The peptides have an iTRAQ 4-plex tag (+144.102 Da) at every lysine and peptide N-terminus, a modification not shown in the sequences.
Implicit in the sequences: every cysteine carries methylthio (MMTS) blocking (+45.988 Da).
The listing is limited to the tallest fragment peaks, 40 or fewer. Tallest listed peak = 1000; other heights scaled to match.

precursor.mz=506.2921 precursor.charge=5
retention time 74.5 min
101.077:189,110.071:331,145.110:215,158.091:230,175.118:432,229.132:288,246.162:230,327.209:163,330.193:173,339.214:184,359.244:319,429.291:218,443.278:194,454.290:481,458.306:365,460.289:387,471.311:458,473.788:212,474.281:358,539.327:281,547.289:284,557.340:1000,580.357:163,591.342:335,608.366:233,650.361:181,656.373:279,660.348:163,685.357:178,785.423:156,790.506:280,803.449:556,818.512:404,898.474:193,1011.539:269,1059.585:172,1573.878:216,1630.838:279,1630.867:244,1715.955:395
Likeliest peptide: AVRHPLQIQDRDGIVQPTIAR (secure, 99%)
Explained intensity: 52% | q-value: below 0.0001 | Organism: Acidithiobacillus ferrooxidans | Measured neutral mass: 2526.424 Da | Order taken from the database: A1-R3, P5-L6, I8-D12, I14-Q16, I19-A20
What each peak is: Imm-H 110.071 | whole tag 145.110 | y_1-NH3 158.091 | y_1 175.118 | y_2-NH3 229.132 | y_3 359.244 | b_3-NH3 454.290 | y_4 460.289 | b_3 471.311 | b_7 2+ 473.788 | y_5-H2O 539.327 | y_5 557.340 | b_4-NH3 591.342 | b_4 608.366 | b_6 818.512 | b_12 1573.878 | b_13 1630.867

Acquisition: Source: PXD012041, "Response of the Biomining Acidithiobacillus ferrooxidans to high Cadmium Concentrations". The sample is from Acidithiobacillus ferrooxidans ATCC 53993. The sample: strain: ATCC 53993; material: cells; itraq mix: control (114), adapted to 100 mM CdSO4 (115), 60 min shock in 75 mM CdSO4 (116). Peptides were generated by digestion with trypsin. Measured on TripleTOF 5600.